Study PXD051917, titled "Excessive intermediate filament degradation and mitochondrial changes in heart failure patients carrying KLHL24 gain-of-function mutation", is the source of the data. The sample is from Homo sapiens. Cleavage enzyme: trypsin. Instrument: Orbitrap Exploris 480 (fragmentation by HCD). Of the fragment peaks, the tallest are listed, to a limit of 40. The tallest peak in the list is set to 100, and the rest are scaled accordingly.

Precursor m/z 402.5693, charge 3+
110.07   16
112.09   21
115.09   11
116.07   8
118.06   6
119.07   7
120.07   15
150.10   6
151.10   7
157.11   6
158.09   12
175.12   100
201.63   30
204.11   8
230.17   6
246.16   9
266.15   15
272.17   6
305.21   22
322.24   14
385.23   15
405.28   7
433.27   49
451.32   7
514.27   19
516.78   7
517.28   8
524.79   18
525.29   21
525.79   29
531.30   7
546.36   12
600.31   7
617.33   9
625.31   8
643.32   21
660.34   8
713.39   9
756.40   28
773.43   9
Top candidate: [TMTpro]-QLEEARR - high, 99%
Mods: a TMTpro tag on the N-terminus; Formula: C44[13C]7H89N15[15N]2O16; Calculated monoisotopic mass: 1204.6849 Da; Intensity explained: 61%; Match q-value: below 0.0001; Neutral mass: 1204.686 Da; Residues the ladder does not order: A5-R6
Identified fragments: 112.09 [R-NH3 immonium] | 157.11 [y1-H2O] | 158.09 [y1-NH3] | 175.12 [y1] | 201.63 [y3++] | 266.15 [y4++] | 305.21 [intact tag] | 385.23 [y3-NH3] | 405.28 [a1] | 433.27 [b1] | 514.27 [y4-NH3] | 531.30 [y4] | 546.36 [b2] | 643.32 [y5-NH3] | 660.34 [y5] | 756.40 [y6-NH3] | 773.43 [y6]